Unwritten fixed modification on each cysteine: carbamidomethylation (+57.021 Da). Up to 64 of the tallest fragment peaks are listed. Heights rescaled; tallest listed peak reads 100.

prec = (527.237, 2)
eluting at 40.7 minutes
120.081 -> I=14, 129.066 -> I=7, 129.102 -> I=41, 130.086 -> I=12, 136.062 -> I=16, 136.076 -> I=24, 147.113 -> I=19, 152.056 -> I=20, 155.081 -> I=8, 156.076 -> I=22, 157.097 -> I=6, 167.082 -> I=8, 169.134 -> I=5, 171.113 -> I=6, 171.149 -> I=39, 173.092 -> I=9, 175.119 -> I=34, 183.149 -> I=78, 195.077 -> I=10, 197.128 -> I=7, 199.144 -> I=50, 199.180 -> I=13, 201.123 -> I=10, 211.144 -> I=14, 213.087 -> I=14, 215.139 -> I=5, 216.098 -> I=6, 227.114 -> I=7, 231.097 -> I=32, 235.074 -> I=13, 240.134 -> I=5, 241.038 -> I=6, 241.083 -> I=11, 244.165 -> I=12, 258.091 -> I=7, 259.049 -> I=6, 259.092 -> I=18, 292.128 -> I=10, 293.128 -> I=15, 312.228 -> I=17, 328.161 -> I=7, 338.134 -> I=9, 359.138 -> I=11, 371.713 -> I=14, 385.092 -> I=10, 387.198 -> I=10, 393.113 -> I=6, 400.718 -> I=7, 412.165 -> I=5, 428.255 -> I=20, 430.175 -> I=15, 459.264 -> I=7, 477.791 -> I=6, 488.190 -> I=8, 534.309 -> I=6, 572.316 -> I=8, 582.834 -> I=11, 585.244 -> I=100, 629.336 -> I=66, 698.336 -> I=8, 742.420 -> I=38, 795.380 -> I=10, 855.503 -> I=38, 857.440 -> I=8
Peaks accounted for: 156.076 = y1, 227.114 = y2, 328.161 = y3, 488.190 = y4, 585.244 = y5, 293.128 = y5(2+), 795.380 = y7, 259.092 = b2, 241.083 = b2-H2O, 338.134 = b3-H2O, 231.097 = a2, 359.138 = internal PCT, 430.175 = internal PCTA
Peptide candidates:
1. EEPIPCTAH (confidence 99%)
Modified residues: only the fixed ones
Chemical formula: C44H68N12O16S
Theoretical neutral mass: 1052.4597 Da
Backbone bonds with an ion: 6 of 8
Protein match: Ribosyldihydronicotinamide dehydrogenase [quinone] (NQO2, P16083)
Organism: Homo sapiens
Observed mass: 1052.459 Da
Termini: one end was not made by the enzyme

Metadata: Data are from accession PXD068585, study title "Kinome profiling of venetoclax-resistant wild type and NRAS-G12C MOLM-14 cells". The sample derives from Homo sapiens. Conditions of this sample: strain: MOLM-14; material: cells; genotype: NRAS G12C; extract: multiplexed kinase inhibitor bead enrichment. Peptides were generated by digestion with trypsin. The instrument in this experiment was Q Exactive HF; ions were fragmented by HCD.